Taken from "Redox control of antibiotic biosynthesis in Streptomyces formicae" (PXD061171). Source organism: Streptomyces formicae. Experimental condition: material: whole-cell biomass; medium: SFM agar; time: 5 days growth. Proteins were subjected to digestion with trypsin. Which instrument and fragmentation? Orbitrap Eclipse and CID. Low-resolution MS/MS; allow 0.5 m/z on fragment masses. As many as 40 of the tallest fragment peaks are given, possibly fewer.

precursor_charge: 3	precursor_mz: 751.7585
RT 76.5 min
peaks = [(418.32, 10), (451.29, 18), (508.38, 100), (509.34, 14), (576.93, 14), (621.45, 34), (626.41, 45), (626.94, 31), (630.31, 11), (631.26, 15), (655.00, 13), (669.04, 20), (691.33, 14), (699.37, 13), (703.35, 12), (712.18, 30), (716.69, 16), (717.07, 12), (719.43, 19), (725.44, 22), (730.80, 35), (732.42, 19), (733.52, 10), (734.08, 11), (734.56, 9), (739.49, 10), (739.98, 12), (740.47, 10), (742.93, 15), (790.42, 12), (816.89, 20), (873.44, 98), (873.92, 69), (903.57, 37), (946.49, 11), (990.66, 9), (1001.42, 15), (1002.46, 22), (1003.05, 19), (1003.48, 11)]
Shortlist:
* (tmtpro)-IDSVALSNGDEVQIGK(tmtpro): near certain
PTMs: a TMTpro tag on the N-terminus and a TMTpro tag on K16
Formula: C85[13C]14H167N21[15N]4O33
Calculated monoisotopic mass: 2252.2509 Da
Error: +1.2 ppm
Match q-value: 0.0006
From protein: FHA domain-containing protein (KY5_1113c, A0A291Q319)
Species: Streptomyces formicae
Precursor neutral mass: 2252.254 Da
Order not shown by the fragments: D2-V4, N8-E11, V12-Q13
Annotation:
ion	m/z
y2	508.38
b14++	873.44
b6	903.57
y3	621.45
b13++	816.89
y11++ or y4-NH3	732.42
b4	719.43
y1	451.29
y2 isotope	509.34
b5	790.42
b11++	703.35
b1	418.32
b7	990.66